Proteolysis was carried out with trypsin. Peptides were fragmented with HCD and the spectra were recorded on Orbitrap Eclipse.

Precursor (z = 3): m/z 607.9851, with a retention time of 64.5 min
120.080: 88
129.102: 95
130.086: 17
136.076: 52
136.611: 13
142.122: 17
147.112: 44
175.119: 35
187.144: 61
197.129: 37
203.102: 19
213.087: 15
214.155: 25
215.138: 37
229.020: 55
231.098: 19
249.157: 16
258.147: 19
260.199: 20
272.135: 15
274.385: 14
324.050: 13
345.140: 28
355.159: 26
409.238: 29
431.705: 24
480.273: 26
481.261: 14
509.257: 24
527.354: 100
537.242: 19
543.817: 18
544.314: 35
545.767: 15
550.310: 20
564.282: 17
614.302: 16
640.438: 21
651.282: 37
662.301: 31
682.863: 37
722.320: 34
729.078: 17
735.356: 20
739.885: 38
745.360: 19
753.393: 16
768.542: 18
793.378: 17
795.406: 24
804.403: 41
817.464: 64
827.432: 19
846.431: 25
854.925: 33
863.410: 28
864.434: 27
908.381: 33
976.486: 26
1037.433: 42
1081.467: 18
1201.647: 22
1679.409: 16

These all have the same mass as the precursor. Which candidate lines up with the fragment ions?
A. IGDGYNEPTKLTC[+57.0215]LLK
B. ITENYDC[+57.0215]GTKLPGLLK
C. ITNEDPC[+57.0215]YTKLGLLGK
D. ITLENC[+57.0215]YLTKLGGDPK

Candidate B.

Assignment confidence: firm, 99%
Matched peaks: 147.112 = y1 | 260.199 = y2 | 187.144 = y3^2 | 527.354 = y5 | 640.438 = y6 | 768.542 = y7 | 543.817 = y10^2 | 1201.647 = y11 | 682.863 = y12^2 | 739.885 = y13^2 | 804.403 = y14^2 | 854.925 = y15^2 | 215.138 = b2 | 129.102 = y1-18 | 130.086 = y1-17 | 795.406 = y14-18^2 | 846.431 = y15-17^2 | 197.129 = b2-18 | 345.140 = int TEN | 136.076 = imm. Y